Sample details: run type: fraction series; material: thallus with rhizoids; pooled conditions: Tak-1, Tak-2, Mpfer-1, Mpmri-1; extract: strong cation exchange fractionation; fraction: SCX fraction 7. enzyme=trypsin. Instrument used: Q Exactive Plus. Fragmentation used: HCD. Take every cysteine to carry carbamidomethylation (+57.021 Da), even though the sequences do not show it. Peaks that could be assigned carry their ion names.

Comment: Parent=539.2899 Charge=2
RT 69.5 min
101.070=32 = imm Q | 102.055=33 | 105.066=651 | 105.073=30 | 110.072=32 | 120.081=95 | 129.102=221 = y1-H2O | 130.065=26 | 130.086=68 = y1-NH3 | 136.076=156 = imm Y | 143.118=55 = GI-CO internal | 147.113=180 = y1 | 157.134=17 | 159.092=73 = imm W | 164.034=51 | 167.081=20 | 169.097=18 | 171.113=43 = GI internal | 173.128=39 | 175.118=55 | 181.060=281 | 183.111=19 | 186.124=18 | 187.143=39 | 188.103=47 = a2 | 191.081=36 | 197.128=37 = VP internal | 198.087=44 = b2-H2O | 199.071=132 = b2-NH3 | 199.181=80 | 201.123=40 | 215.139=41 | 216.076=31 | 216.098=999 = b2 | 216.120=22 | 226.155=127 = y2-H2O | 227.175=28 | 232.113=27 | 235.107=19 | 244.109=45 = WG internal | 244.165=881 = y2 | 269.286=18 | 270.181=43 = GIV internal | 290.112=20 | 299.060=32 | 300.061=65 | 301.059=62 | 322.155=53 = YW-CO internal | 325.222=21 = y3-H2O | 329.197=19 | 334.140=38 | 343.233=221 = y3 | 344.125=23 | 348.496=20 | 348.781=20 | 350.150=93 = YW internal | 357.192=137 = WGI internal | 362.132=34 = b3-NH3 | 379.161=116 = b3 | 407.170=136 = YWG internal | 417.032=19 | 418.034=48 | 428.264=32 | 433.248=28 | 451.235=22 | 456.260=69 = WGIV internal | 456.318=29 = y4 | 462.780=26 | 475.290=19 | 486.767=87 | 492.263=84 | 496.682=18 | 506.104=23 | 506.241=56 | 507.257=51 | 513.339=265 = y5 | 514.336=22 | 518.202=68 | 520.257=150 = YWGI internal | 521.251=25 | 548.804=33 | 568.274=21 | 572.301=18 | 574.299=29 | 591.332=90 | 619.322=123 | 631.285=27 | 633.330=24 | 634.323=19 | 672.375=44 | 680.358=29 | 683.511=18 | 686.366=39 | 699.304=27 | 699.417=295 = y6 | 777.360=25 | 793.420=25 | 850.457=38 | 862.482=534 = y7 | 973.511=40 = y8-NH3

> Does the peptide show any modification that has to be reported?
No modification to report.

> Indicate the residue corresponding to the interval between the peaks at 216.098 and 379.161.
For a gap of 163.063, the match is tyrosine (Y), with residue mass 163.063.

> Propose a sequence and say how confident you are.
SQYWGIVPK
Chance of being right: 0.99

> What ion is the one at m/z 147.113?
The peak at m/z 147.113 is y1: the last residue (K), charge 1+.

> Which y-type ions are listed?
y1, y2, y3, y4, y5, y6 and y7.